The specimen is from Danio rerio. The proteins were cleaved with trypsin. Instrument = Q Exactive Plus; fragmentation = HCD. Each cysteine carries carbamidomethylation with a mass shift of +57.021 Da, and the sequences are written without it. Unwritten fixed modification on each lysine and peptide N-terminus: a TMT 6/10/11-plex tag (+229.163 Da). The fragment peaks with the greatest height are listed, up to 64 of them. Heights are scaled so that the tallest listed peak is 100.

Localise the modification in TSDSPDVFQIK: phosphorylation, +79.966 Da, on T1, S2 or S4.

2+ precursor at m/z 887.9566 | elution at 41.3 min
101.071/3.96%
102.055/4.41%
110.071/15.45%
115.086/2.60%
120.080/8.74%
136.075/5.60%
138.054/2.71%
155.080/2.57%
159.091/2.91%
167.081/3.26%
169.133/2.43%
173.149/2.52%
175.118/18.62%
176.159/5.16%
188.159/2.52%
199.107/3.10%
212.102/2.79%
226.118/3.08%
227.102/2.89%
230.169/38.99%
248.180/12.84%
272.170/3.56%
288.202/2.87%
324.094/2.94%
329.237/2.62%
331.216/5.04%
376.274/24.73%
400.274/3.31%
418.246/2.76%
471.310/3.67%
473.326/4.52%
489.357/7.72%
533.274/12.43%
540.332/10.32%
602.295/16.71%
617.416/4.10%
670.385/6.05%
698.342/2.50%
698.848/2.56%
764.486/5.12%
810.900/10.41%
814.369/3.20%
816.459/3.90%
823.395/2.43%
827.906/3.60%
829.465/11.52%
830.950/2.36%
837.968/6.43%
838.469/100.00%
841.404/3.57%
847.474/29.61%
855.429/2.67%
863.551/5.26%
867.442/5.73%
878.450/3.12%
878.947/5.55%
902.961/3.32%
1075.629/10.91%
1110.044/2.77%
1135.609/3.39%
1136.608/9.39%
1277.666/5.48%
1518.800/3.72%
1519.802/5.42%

With the modification on S4 there is a fit to b(2) at 418.246 and b(3) at 533.274; with it on S2 there is not. Modification at S4 explains b(1) at 331.216, b(2) at 418.246 and b(3) at 533.274; modification at T1 does not. The modification resides on S4; written in full, TSDS(ph)PDVFQIK.

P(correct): 0.99
Fragment matches:
- 101.071: imm Q
- 120.080: imm F
- 230.169: tag ion
- 331.216: b(1)
- 376.274: y(1)
- 418.246: b(2)
- 489.357: y(2)
- 533.274: b(3)
- 602.295: b(4)-H3PO4
- 617.416: y(3)
- 764.486: y(4)
- 814.369: b(6)-H3PO4
- 863.551: y(5)
- 878.947: prec-H2O²⁺
- 1075.629: y(7)